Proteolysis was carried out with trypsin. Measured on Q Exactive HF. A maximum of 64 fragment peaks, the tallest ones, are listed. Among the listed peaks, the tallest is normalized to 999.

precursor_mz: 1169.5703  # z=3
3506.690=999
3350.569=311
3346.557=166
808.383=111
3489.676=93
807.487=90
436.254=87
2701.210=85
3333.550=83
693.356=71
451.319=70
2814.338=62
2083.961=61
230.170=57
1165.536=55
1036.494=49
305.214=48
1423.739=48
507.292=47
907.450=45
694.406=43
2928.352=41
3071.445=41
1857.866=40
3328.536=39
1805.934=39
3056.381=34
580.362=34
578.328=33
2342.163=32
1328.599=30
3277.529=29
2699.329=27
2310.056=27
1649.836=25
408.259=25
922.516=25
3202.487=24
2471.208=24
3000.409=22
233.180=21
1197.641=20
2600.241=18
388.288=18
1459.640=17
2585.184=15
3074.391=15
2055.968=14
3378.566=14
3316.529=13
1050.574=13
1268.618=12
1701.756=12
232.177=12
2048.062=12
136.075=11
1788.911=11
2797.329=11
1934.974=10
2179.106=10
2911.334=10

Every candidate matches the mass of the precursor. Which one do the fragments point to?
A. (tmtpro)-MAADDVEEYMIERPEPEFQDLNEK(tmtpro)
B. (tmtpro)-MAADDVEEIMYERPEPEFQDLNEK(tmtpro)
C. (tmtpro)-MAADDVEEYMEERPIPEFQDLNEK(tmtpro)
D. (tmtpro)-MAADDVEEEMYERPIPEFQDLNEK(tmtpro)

Pick A, (tmtpro)-MAADDVEEYMIERPEPEFQDLNEK(tmtpro).

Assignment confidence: 99%
Interpreted peaks: 3506.690 (precursor), 808.383 (b5), 807.487 (y4), 436.254 (b1), 693.356 (b4), 451.319 (y1), 2814.338 (y20), 2083.961 (b15), 1165.536 (b8), 1036.494 (b7), 305.214 (tag ion), 1423.739 (y9), 507.292 (b2), 907.450 (b6), 694.406 (y3), 3071.445 (y23), 1857.866 (b13), 1805.934 (y12), 3056.381 (b23), 580.362 (y2), 578.328 (b3), 2342.163 (y16), 1328.599 (b9), 2699.329 (y19), 2310.056 (b17), 1649.836 (y11), 408.259 (a1), 922.516 (y5), 2471.208 (y17), 3000.409 (y22), 1197.641 (y7), 2600.241 (y18), 1459.640 (b10), 2585.184 (b19), 2055.968 (a15), 1050.574 (y6), 1701.756 (b12), 2048.062 (y14), 136.075 (immonium Y), 1788.911 (y12-NH3), 2797.329 (y20-NH3), 1934.974 (y13), 2179.106 (y15)